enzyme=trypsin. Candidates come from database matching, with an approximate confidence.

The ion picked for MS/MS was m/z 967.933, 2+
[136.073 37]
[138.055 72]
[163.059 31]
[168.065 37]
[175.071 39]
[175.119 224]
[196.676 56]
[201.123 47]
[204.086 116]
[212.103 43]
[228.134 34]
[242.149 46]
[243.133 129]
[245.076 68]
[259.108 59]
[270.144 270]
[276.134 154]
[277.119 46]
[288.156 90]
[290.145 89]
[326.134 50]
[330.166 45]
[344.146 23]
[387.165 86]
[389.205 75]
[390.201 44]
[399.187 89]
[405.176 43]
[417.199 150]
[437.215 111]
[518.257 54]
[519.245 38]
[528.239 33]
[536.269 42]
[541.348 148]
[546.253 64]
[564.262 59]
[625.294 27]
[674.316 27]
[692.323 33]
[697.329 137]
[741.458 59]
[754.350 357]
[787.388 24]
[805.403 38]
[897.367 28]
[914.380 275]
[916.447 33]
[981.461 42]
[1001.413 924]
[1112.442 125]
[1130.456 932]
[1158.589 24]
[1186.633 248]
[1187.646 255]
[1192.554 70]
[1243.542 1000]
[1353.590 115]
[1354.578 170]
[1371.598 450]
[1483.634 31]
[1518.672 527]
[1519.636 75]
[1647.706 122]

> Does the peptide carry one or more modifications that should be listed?
Yes, it has carbamidomethylation on C10.

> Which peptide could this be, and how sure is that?
SSLEFQLESC[+57.0215]GPYFDR (very high, 99%)

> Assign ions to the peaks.
175.07 b2, 175.12 y1, 201.12 internal SL, 242.15 internal QL, 243.13 internal LE, 259.11 internal EF-H2O, 270.14 b3-H2O, 276.13 internal FQ, 277.12 internal EF, 288.16 b3, 290.15 y2, 330.17 internal SLE, 387.17 internal EFQ-H2O, 389.21 a4, 390.20 internal LEF, 399.19 b4-H2O, 405.18 internal EFQ, 417.20 b4, 437.22 y3, 518.26 internal LEFQ, 536.27 a5, 546.25 b5-H2O, 564.26 b5, 674.32 b6-H2O, 692.32 b6, 697.33 y5, 754.35 y6, 805.40 b7, 914.38 y7, 916.45 b8-H2O, 1001.41 y8, 1112.44 y9-H2O, 1130.46 y9, 1243.54 y10, 1353.59 y11-H2O, 1354.58 y11-NH3, 1371.60 y11, 1518.67 y12, 1647.71 y13

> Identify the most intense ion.
The peak at m/z 1243.542 belongs to y10, i.e. the last 10 residues (LESCGPYFDR), charge 1+.